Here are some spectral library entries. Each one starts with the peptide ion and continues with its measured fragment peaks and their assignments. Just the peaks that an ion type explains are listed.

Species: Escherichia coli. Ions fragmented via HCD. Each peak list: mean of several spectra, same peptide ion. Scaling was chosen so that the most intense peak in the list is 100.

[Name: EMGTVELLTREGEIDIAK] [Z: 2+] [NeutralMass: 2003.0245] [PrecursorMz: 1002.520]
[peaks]
147.113 67 = y1
201.124 28 = y2-NH3
218.150 100 = y2
331.234 64 = y3
401.150 32 = b4-H2O
446.263 38 = y4
837.410 27 = b15++
993.517 89 = p-H2O++
1131.598 36 = y10
1244.688 26 = y11
1357.767 28 = y12
1445.698 36 = b13
1486.809 33 = y13
1673.810 99 = b15
1786.894 35 = b16
1857.932 27 = b17
Match probability: 99%

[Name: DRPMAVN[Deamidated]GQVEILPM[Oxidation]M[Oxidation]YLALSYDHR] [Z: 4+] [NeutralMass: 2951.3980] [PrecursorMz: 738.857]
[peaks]
101.072 12 = Imm-Q
102.055 11 = Imm-E
110.072 11 = Imm-H
136.076 29 = Imm-Y
175.120 19 = y1
186.087 11 = int(GQ)
201.124 11 = int(LS)
215.139 11 = int(EI-CO)
229.118 17 = int(VE)
243.132 12 = int(EI)
301.114 11 = int(N[Deamidated]GQ)
312.178 34 = y2
571.265 27 = b5
670.334 38 = b6
677.298 20 = y5
732.853 35 = y12-CH4SO++
733.355 36 = y12-CH4SO++ 13C
764.849 100 = y12++
785.355 15 = b7
789.392 14 = y13-CH4SO++
790.386 17 = y6
821.393 25 = y13++
842.383 18 = b8
861.422 20 = y7
942.455 16 = y15++
970.444 44 = b9
974.499 13 = y8
1198.555 15 = b11
Match probability: 99%